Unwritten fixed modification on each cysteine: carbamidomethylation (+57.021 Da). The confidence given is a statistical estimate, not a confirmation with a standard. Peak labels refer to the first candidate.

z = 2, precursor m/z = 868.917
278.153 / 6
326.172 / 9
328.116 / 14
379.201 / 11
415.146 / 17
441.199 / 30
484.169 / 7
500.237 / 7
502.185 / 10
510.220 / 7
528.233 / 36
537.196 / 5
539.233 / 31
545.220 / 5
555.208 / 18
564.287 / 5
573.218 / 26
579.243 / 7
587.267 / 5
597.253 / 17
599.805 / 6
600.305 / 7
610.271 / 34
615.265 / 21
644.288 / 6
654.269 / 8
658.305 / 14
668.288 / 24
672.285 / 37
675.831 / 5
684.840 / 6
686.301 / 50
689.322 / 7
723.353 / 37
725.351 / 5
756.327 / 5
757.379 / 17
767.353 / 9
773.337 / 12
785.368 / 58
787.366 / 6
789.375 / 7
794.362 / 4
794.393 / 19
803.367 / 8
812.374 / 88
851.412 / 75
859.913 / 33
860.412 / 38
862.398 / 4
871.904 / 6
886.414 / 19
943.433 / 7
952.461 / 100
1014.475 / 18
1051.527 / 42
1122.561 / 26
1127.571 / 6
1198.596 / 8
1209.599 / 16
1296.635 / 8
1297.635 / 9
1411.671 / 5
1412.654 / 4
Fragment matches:
278.153 y2 +MK
379.201 y3 +T
539.233 y4 +C
610.271 y5 +A
723.353 y6 +L
794.393 y7 +A
851.412 y8 +G
952.461 y9 +T
1051.527 y10 +V
1122.561 y11 +A
1209.599 y12 +S
1296.635 y13 +S
1411.671 y14 +D
812.374 y16++ +PD
326.172 b3 +LPD
441.199 b4 +D
528.233 b5 +S
615.265 b6 +S
686.301 b7 +A
785.368 b8 +V
886.414 b9 +T
943.433 b10 +G
1014.475 b11 +A
1127.571 b12 +L
1198.596 b13 +A
803.367 y16-H2O++
510.220 b5-H2O
597.253 b6-H2O
668.288 b7-H2O
767.353 b8-H2O
500.237 a5
587.267 a6
658.305 a7
757.379 a8
859.913 prec-H2O++
860.412 prec-NH3++
328.116 internal-PDD
415.146 internal-PDDS
573.218 internal-PDDSSA
1297.635 y13 isotope
ID: LPDDSSAVTGALACTMK, secure, 99%
PTMs: only the fixed ones; Chemical formula: C71H121N19O27S2; Theoretical neutral mass: 1735.8121 Da; Backbone bonds with an ion: 14 of 16; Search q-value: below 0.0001; Precursor neutral mass: 1735.819 Da; Stretches of unproven order: P2-D3, M16-K17

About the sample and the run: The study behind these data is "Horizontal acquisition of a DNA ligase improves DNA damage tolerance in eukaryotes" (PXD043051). Sample source (organism): Adineta vaga. Digestion: trypsin. MS/MS acquired on timsTOF Pro.